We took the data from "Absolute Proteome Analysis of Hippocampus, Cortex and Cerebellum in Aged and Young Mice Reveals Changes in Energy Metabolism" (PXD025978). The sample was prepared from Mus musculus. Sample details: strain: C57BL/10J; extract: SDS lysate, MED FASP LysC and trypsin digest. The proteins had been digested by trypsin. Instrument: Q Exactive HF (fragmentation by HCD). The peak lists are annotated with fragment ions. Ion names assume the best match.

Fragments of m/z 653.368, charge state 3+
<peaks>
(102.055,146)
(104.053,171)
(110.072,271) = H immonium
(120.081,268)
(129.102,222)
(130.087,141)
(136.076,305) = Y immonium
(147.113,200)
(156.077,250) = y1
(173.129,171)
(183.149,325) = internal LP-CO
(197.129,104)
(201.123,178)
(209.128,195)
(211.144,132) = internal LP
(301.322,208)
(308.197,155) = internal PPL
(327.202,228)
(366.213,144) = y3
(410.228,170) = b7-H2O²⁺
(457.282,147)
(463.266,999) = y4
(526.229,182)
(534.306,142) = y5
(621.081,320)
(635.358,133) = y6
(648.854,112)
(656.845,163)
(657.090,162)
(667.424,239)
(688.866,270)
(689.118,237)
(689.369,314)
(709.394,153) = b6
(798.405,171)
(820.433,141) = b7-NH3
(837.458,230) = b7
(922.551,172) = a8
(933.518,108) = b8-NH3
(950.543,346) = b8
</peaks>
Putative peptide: QLVRPDQLPIYTAPPLH
Confidence: very strong, 99%
Not ruled out: n/a
Modified residues: none; Elemental formula: C91H144N24O24; Calculated mass: 1957.0785 Da; Intensity explained: 48%; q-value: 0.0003; From protein: MICOS complex subunit Mic27 (Apool, Q78IK4); Position in protein: 34-50; Measured neutral mass: 1957.082 Da; Stretches of unproven order: Q1-D6, P9-Y11, P15-L16